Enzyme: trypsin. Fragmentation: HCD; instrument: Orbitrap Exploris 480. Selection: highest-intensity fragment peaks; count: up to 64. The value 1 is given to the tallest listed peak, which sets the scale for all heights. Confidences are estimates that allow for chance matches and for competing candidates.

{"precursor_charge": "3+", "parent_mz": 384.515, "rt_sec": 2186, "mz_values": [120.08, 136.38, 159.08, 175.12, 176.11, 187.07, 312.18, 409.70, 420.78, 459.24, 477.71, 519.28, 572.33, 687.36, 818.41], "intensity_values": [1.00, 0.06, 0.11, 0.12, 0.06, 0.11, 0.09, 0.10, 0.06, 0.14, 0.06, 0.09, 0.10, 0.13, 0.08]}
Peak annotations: 175.12 -> y1, 312.18 -> y2, 459.24 -> y3, 572.33 -> y4, 687.36 -> y5, 409.70 -> y6^2, 159.08 -> GE-CO internal, 187.07 -> GE internal, 120.08 -> immonium F
Best hit: FGEMDIFHR
Estimated confidence: 99%
Modifications: none
Backbone bonds with an ion: 6 of 8
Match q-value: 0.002
Order not shown by the fragments: F1-E3